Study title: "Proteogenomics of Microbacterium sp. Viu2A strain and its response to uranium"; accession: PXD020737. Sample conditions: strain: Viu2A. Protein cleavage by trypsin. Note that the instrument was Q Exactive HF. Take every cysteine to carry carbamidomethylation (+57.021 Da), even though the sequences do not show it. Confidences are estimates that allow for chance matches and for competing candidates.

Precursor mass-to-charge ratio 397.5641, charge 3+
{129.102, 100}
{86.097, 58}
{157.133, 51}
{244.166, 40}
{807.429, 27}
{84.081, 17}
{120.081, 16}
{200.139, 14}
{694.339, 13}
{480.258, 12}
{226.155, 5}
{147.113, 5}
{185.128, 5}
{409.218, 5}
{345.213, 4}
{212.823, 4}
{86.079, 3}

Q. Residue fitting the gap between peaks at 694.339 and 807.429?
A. The gap equals 113.090 and corresponds to leucine or isoleucine (L/I), which has a residue mass of 113.084.

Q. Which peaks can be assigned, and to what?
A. y1 +K = 147.11, y2 +P = 244.17, y3 +T = 345.21, y6 +DSF = 694.34, y7 +L = 807.43, b2 +AL = 185.13, y1-H2O = 129.10, y2-H2O = 226.16, a2 = 157.13, AK internal = 200.14, imm K-NH3 = 84.08, imm L/I = 86.10, imm F = 120.08

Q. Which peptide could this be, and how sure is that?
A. ALAKLDSFTPK
How sure: almost certain, 99%
Next best: none found

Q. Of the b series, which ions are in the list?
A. b2.